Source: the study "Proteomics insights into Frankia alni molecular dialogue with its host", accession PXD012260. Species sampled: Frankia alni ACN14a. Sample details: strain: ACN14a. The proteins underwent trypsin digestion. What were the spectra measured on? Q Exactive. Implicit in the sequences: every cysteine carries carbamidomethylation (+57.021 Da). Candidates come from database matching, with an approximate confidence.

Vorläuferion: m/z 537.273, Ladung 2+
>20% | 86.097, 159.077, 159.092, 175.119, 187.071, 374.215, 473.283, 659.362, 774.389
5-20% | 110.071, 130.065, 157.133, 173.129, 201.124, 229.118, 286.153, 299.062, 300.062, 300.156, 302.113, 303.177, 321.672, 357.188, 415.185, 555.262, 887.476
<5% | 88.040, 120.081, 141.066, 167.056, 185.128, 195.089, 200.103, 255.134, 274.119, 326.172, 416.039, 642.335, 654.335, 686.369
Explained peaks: 86.097 immonium L/I, 88.040 a1, 157.133 int(AL-CO), 159.077 a2, 159.092 immonium W, 175.119 y1, 185.128 int(AL), 187.071 b2, 200.103 int(AQ), 201.124 int(LD-CO), 229.118 int(LD), 274.119 int(DW-CO), 286.153 y2-NH3, 300.156 b3, 302.113 int(DW), 303.177 y2, 321.672 y5-NH3++, 357.188 y3-NH3, 374.215 y3, 415.185 b4, 473.283 y4, 642.335 y5-NH3, 659.362 y5, 774.389 y6, 887.476 y7
Peptide: DALDWVAQR
How sure: 99%
Competing matches: none in contention
Mods: none
Molecular formula: C47H72N14O15
Intensity explained: 88%
Backbone bonds with an ion: 7 of 8
Source protein: Uncharacterized protein (FRAAL1164, Q0RRJ2)
Location: 65-73
Taxon: Frankia alni
Precursor neutral mass: 1072.531 Da